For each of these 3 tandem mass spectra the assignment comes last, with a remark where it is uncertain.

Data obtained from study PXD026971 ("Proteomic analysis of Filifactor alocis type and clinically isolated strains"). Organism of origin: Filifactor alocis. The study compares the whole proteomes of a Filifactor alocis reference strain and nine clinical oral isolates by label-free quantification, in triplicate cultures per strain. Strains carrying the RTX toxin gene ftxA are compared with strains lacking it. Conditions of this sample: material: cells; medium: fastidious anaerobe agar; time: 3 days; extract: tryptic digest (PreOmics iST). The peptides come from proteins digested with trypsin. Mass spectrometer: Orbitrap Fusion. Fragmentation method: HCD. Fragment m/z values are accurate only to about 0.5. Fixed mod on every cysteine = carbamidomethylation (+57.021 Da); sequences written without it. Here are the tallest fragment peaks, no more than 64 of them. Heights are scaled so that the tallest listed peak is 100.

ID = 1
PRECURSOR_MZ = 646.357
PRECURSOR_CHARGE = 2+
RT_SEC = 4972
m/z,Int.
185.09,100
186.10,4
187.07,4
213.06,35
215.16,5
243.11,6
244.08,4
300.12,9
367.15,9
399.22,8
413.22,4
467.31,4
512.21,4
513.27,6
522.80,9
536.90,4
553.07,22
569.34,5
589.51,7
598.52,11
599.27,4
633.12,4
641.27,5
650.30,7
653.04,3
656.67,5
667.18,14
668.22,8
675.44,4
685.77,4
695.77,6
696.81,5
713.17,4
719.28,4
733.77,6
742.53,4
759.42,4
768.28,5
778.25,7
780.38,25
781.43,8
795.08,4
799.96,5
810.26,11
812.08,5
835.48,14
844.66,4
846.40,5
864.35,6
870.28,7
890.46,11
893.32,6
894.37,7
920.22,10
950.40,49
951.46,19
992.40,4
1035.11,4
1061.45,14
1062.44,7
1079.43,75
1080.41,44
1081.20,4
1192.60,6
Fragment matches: 367.15 y3 +GYK; 553.07 y4 +W; 667.18 y5 +N; 780.38 y6 +L; 893.32 y7 +L; 950.40 y8 +G; 1079.43 y9 +E; 1192.60 y10 +I; 213.06 b2 +VI; 399.22 b4 +EG; 512.21 b5 +L; 650.30 y5-NH3; 1061.45 y9-H2O; 185.09 a2; 668.22 y5 isotope; 781.43 y6 isotope; 951.46 y8 isotope; 1080.41 y9 isotope
Peptide call: VIEGLLNWGYK
How sure: 0.99

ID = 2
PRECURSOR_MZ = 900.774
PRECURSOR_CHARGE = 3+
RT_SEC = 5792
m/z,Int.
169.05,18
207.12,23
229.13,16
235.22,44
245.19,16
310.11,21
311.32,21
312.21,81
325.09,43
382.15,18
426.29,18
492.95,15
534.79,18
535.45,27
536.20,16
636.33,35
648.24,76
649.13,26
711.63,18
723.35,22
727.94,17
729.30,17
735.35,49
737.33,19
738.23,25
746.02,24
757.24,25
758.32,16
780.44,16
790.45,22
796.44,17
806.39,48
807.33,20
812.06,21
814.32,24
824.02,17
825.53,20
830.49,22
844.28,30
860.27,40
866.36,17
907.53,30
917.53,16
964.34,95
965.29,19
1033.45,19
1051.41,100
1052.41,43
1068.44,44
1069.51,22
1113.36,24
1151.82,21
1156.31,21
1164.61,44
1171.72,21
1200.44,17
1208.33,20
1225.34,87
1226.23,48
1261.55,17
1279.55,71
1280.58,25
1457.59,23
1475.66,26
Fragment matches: 310.11 y2 +YK; 648.24 y5 +PIQ; 735.35 y6 +S; 806.39 y7 +A; 907.53 y8 +T; 964.34 y9 +G; 1051.41 y10 +S; 1164.61 y11 +I; 1279.55 y12 +D; 1475.66 y14 +PV; 738.23 y14^2; 235.22 b2 +AY; 382.15 b3 +M[+15.9949]; 757.24 b6 +PMF; 814.32 b7 +G; 1225.34 b11; 711.63 b13^2 +PV; 825.53 b15^2 +DI; 1033.45 y10-H2O; 207.12 a2; 729.30 a6 or y14-H2O^2; 649.13 y5 isotope; 758.32 b6 isotope; 807.33 y7 isotope; 965.29 y9 isotope; 1052.41 y10 isotope; 1226.23 b11 isotope; 1280.58 y12 isotope
Peptide call: AYM[+15.9949]PMFGSPLNPVDISGTASPIQYK
How sure: 0.80
Other contenders: AYMPM[+15.9949]FGSPLNPVDISGTASPIQYK [0.15]
Positional isomers that this scan does not fully resolve.

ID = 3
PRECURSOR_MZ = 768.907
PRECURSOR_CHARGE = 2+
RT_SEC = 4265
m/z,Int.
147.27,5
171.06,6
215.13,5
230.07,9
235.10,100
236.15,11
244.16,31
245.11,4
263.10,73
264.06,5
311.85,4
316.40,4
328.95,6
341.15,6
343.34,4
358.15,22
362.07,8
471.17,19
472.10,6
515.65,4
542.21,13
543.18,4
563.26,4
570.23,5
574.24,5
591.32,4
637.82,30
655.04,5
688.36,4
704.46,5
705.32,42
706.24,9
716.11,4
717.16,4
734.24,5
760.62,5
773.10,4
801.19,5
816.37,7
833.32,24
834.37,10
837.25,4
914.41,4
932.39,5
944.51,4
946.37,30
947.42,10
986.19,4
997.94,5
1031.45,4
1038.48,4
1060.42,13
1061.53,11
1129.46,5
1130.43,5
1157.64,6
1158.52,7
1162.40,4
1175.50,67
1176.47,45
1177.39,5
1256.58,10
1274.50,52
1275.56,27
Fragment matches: 244.16 y2 +PK; 358.15 y3 +N; 471.17 y4 +L; 542.21 y5 +A; 705.32 y6 +Y; 833.32 y7 +Q; 946.37 y8 +L; 1060.42 y9 +N; 1175.50 y10 +D; 1274.50 y11 +V; 637.82 y11^2; 263.10 b2 +YV; 362.07 b3 +V; 341.15 y3-NH3; 816.37 y7-NH3; 1158.52 y10-NH3; 1256.58 y11-H2O; 574.24 b5-NH3; 1162.40 b10-NH3; 235.10 a2; 563.26 a5; 1038.48 a9; 472.10 y4 isotope; 543.18 y5 isotope; 706.24 y6 isotope; 834.37 y7 isotope; 947.42 y8 isotope; 1061.53 y9 isotope; 1176.47 y10 isotope
Peptide call: YVVDNLQYALNPK
How sure: 0.99